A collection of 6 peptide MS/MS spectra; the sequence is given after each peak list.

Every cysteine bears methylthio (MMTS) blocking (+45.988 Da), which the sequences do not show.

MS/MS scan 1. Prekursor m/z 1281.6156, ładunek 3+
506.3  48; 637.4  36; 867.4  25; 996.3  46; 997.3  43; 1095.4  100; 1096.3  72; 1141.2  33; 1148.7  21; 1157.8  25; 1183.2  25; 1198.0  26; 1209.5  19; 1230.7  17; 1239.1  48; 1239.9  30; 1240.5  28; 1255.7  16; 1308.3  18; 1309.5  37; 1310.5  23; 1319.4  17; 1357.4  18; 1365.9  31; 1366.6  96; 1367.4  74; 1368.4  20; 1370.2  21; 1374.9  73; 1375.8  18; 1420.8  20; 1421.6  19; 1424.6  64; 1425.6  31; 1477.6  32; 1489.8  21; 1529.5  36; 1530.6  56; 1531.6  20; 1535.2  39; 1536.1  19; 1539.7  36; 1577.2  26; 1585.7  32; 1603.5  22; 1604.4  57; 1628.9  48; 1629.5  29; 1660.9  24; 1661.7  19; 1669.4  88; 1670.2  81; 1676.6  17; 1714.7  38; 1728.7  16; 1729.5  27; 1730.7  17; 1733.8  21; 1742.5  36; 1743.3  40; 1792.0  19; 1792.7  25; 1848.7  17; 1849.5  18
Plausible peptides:
* IFVGGLSTDLTDDDIKNYFAQYGTIVETEMPFDK | 99%
Calculated mass: 3841.8284 Da
Bond coverage: 20 of 33
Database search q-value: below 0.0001
Peak assignments:
506.3  48 <y4>; 637.4  36 <y5>; 867.4  25 <y7>; 996.3  46 <y8>; 997.3  43 <?>; 1095.4  100 <y9>; 1096.3  72 <y9 isotope>; 1141.2  33 <y19++>; 1148.7  21 <b21-H2O++>; 1157.8  25 <b21++>; 1183.2  25 <?>; 1198.0  26 <y20++>; 1209.5  19 <?>; 1230.7  17 <?>; 1239.1  48 <b22++>; 1239.9  30 <?>; 1240.5  28 <?>; 1255.7  16 <?>; 1308.3  18 <?>; 1309.5  37 <y11>; 1310.5  23 <y11 isotope>; 1319.4  17 <?>; 1357.4  18 <?>; 1365.9  31 <?>; 1366.6  96 <y12>; 1367.4  74 <y12 isotope>; 1368.4  20 <?>; 1370.2  21 <y23++>; 1374.9  73 <b25++>; 1375.8  18 <?>; 1420.8  20 <y24++>; 1421.6  19 <a14>; 1424.6  64 <b26++>; 1425.6  31 <?>; 1477.6  32 <y25++>; 1489.8  21 <?>; 1529.5  36 <y13>; 1530.6  56 <?>; 1531.6  20 <?>; 1535.2  39 <?>; 1536.1  19 <?>; 1539.7  36 <b28++>; 1577.2  26 <?>; 1585.7  32 <y27++>; 1603.5  22 <b29++>; 1604.4  57 <?>; 1628.9  48 <y28++>; 1629.5  29 <?>; 1660.9  24 <?>; 1661.7  19 <?>; 1669.4  88 <b30++>; 1670.2  81 <?>; 1676.6  17 <?>; 1714.7  38 <?>; 1728.7  16 <y15>; 1729.5  27 <?>; 1730.7  17 <?>; 1733.8  21 <?>; 1742.5  36 <y31++>; 1743.3  40 <?>; 1792.0  19 <y32++>; 1792.7  25 <?>; 1848.7  17 <b33++>; 1849.5  18 <?>

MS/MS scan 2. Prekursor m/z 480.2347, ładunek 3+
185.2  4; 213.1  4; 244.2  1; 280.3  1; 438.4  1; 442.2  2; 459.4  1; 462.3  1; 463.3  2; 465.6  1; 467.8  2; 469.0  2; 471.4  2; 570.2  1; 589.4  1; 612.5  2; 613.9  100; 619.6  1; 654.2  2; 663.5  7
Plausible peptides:
* IVSCNGGGGPLGHPK | 90%
Calculated mass: 1437.6857 Da
Bond coverage: 2 of 14
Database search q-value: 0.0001
Peak assignments:
185.2  4 <a2>; 213.1  4 <b2>; 244.2  1 <?>; 280.3  1 <?>; 438.4  1 <?>; 442.2  2 <?>; 459.4  1 <?>; 462.3  1 <?>; 463.3  2 <?>; 465.6  1 <?>; 467.8  2 <?>; 469.0  2 <?>; 471.4  2 <?>; 570.2  1 <?>; 589.4  1 <?>; 612.5  2 <?>; 613.9  100 <y13++>; 619.6  1 <?>; 654.2  2 <?>; 663.5  7 <y14++>

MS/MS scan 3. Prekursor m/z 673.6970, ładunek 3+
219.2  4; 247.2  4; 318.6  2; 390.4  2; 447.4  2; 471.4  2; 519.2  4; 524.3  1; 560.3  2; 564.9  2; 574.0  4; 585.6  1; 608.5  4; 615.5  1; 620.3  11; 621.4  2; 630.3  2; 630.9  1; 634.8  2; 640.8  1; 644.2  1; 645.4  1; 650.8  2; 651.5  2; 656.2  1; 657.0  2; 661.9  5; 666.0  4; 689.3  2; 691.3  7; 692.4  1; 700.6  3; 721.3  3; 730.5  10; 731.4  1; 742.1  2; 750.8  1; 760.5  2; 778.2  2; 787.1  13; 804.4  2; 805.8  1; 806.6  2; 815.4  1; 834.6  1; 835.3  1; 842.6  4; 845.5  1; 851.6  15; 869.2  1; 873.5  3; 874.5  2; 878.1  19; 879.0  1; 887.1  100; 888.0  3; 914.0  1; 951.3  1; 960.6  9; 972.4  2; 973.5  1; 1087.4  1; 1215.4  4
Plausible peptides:
* VFAELEAIVDKLATESQR | 99%
Calculated mass: 2018.0684 Da
Bond coverage: 13 of 17
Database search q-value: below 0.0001
Peak assignments:
219.2  4 <a2>; 247.2  4 <b2>; 318.6  2 <?>; 390.4  2 <y3>; 447.4  2 <?>; 471.4  2 <?>; 519.2  4 <y4>; 524.3  1 <?>; 560.3  2 <?>; 564.9  2 <?>; 574.0  4 <y10++>; 585.6  1 <?>; 608.5  4 <b11++>; 615.5  1 <?>; 620.3  11 <y5>; 621.4  2 <y5 isotope>; 630.3  2 <y11++>; 630.9  1 <?>; 634.8  2 <?>; 640.8  1 <?>; 644.2  1 <?>; 645.4  1 <?>; 650.8  2 <?>; 651.5  2 <?>; 656.2  1 <?>; 657.0  2 <?>; 661.9  5 <?>; 666.0  4 <y12++>; 689.3  2 <?>; 691.3  7 <y6>; 692.4  1 <y6 isotope>; 700.6  3 <b13++>; 721.3  3 <?>; 730.5  10 <y13++>; 731.4  1 <?>; 742.1  2 <b14-H2O++>; 750.8  1 <?>; 760.5  2 <b7>; 778.2  2 <?>; 787.1  13 <y14++>; 804.4  2 <?>; 805.8  1 <?>; 806.6  2 <b15-H2O++>; 815.4  1 <?>; 834.6  1 <?>; 835.3  1 <?>; 842.6  4 <y15-H2O++>; 845.5  1 <?>; 851.6  15 <y15++>; 869.2  1 <?>; 873.5  3 <b8>; 874.5  2 <?>; 878.1  19 <y16-H2O++>; 879.0  1 <?>; 887.1  100 <y16++>; 888.0  3 <?>; 914.0  1 <?>; 951.3  1 <?>; 960.6  9 <y17++>; 972.4  2 <?>; 973.5  1 <?>; 1087.4  1 <?>; 1215.4  4 <?>

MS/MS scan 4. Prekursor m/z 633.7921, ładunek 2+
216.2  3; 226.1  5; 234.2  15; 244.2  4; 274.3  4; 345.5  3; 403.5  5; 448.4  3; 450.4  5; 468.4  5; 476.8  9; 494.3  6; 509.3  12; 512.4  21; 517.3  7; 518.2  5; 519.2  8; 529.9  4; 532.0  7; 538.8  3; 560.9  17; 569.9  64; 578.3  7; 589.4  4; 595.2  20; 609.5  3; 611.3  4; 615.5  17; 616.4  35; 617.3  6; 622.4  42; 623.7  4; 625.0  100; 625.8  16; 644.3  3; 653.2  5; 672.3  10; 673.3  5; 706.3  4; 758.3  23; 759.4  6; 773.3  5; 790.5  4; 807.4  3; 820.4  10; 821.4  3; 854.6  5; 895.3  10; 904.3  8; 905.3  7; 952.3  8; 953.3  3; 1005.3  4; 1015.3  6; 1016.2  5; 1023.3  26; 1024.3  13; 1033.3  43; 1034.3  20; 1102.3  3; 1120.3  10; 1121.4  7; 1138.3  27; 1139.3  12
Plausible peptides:
* KDAGHYTMESK | 99%
Calculated mass: 1265.5710 Da
Bond coverage: 10 of 10
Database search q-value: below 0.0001
Peak assignments:
216.2  3 <?>; 226.1  5 <b2-H2O>; 234.2  15 <y2>; 244.2  4 <b2>; 274.3  4 <?>; 345.5  3 <?>; 403.5  5 <?>; 448.4  3 <?>; 450.4  5 <?>; 468.4  5 <?>; 476.8  9 <y8++>; 494.3  6 <y4>; 509.3  12 <b5>; 512.4  21 <y9++>; 517.3  7 <?>; 518.2  5 <?>; 519.2  8 <?>; 529.9  4 <?>; 532.0  7 <?>; 538.8  3 <?>; 560.9  17 <b10++ or y10-H2O++>; 569.9  64 <y10++>; 578.3  7 <?>; 589.4  4 <?>; 595.2  20 <y5>; 609.5  3 <?>; 611.3  4 <?>; 615.5  17 <?>; 616.4  35 <?>; 617.3  6 <?>; 622.4  42 <?>; 623.7  4 <?>; 625.0  100 <p-H2O++>; 625.8  16 <?>; 644.3  3 <?>; 653.2  5 <?>; 672.3  10 <b6>; 673.3  5 <b6 isotope>; 706.3  4 <?>; 758.3  23 <y6>; 759.4  6 <y6 isotope>; 773.3  5 <b7>; 790.5  4 <?>; 807.4  3 <?>; 820.4  10 <?>; 821.4  3 <?>; 854.6  5 <?>; 895.3  10 <y7>; 904.3  8 <b8>; 905.3  7 <?>; 952.3  8 <y8>; 953.3  3 <y8 isotope>; 1005.3  4 <?>; 1015.3  6 <b9-H2O>; 1016.2  5 <?>; 1023.3  26 <y9>; 1024.3  13 <y9 isotope>; 1033.3  43 <b9>; 1034.3  20 <b9 isotope>; 1102.3  3 <b10-H2O>; 1120.3  10 <b10>; 1121.4  7 <?>; 1138.3  27 <y10>; 1139.3  12 <y10 isotope>

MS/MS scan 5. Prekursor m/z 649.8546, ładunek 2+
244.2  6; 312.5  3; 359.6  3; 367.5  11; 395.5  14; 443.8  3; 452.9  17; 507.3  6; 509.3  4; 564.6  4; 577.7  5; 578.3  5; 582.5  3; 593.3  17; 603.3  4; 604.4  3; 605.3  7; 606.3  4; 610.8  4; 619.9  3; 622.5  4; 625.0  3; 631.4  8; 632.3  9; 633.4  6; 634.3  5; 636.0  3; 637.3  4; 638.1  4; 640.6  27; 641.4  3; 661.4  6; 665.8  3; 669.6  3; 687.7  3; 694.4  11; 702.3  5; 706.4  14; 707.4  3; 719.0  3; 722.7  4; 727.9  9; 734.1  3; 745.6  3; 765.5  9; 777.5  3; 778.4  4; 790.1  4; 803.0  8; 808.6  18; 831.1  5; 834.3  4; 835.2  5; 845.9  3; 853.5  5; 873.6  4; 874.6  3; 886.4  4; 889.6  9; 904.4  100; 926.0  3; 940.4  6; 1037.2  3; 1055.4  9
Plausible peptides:
* [-17.0265]-QGLLPLTFSDPK | 99%
Calculated mass: 1297.6918 Da
Bond coverage: 7 of 11
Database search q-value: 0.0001
Peak assignments:
244.2  6 <y2>; 312.5  3 <?>; 359.6  3 <?>; 367.5  11 <?>; 395.5  14 <?>; 443.8  3 <?>; 452.9  17 <y8++>; 507.3  6 <?>; 509.3  4 <y9++>; 564.6  4 <?>; 577.7  5 <?>; 578.3  5 <?>; 582.5  3 <?>; 593.3  17 <y5>; 603.3  4 <?>; 604.4  3 <?>; 605.3  7 <b6>; 606.3  4 <b6 isotope>; 610.8  4 <?>; 619.9  3 <?>; 622.5  4 <?>; 625.0  3 <?>; 631.4  8 <?>; 632.3  9 <?>; 633.4  6 <?>; 634.3  5 <?>; 636.0  3 <?>; 637.3  4 <?>; 638.1  4 <?>; 640.6  27 <p-H2O++>; 641.4  3 <?>; 661.4  6 <?>; 665.8  3 <?>; 669.6  3 <?>; 687.7  3 <?>; 694.4  11 <y6>; 702.3  5 <?>; 706.4  14 <b7>; 707.4  3 <b7 isotope>; 719.0  3 <?>; 722.7  4 <?>; 727.9  9 <?>; 734.1  3 <?>; 745.6  3 <?>; 765.5  9 <?>; 777.5  3 <?>; 778.4  4 <?>; 790.1  4 <?>; 803.0  8 <?>; 808.6  18 <?>; 831.1  5 <?>; 834.3  4 <?>; 835.2  5 <?>; 845.9  3 <?>; 853.5  5 <b8>; 873.6  4 <?>; 874.6  3 <?>; 886.4  4 <y8-H2O>; 889.6  9 <?>; 904.4  100 <y8>; 926.0  3 <?>; 940.4  6 <b9>; 1037.2  3 <?>; 1055.4  9 <?>

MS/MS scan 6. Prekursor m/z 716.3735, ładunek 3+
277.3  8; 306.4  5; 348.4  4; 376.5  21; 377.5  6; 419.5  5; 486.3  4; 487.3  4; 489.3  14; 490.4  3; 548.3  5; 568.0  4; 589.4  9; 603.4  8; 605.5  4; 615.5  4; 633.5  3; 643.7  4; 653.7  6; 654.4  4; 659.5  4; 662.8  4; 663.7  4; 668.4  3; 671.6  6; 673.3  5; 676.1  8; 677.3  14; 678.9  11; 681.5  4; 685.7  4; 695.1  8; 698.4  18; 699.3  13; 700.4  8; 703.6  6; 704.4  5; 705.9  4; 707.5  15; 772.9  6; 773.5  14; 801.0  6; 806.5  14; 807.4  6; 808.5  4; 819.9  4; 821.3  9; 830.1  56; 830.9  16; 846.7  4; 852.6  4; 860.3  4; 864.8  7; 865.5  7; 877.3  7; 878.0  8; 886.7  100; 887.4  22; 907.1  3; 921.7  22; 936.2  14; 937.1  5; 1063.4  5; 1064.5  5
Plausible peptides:
* [+42.0106]-AYVLNPSLIAGSIEEELMR | 99%
Calculated mass: 2146.0980 Da
Bond coverage: 9 of 18
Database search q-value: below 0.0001
Peak assignments:
277.3  8 <?>; 306.4  5 <?>; 348.4  4 <?>; 376.5  21 <?>; 377.5  6 <?>; 419.5  5 <?>; 486.3  4 <?>; 487.3  4 <?>; 489.3  14 <b4>; 490.4  3 <b4 isotope>; 548.3  5 <y4>; 568.0  4 <y10++>; 589.4  9 <?>; 603.4  8 <b5>; 605.5  4 <?>; 615.5  4 <?>; 633.5  3 <?>; 643.7  4 <?>; 653.7  6 <?>; 654.4  4 <?>; 659.5  4 <?>; 662.8  4 <?>; 663.7  4 <?>; 668.4  3 <?>; 671.6  6 <?>; 673.3  5 <?>; 676.1  8 <?>; 677.3  14 <y5>; 678.9  11 <?>; 681.5  4 <?>; 685.7  4 <?>; 695.1  8 <?>; 698.4  18 <?>; 699.3  13 <?>; 700.4  8 <?>; 703.6  6 <?>; 704.4  5 <?>; 705.9  4 <?>; 707.5  15 <?>; 772.9  6 <?>; 773.5  14 <?>; 801.0  6 <?>; 806.5  14 <y6>; 807.4  6 <y6 isotope>; 808.5  4 <?>; 819.9  4 <?>; 821.3  9 <?>; 830.1  56 <y15++>; 830.9  16 <?>; 846.7  4 <?>; 852.6  4 <?>; 860.3  4 <?>; 864.8  7 <?>; 865.5  7 <?>; 877.3  7 <?>; 878.0  8 <?>; 886.7  100 <y16++>; 887.4  22 <?>; 907.1  3 <?>; 921.7  22 <b17++>; 936.2  14 <y17++>; 937.1  5 <?>; 1063.4  5 <?>; 1064.5  5 <?>

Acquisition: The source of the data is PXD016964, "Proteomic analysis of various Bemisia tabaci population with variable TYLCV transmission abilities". Sample species: Bemisia tabaci. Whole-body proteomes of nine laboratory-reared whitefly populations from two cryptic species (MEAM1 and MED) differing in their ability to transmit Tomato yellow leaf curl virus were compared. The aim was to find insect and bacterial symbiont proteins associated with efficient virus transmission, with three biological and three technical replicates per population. Sample conditions: material: whole adult insects; medium: cotton seedlings. Enzymatic digestion was performed using trypsin. The instrument used was LTQ Orbitrap Velos. Fragments were measured at unit resolution, so match them within 0.5 m/z.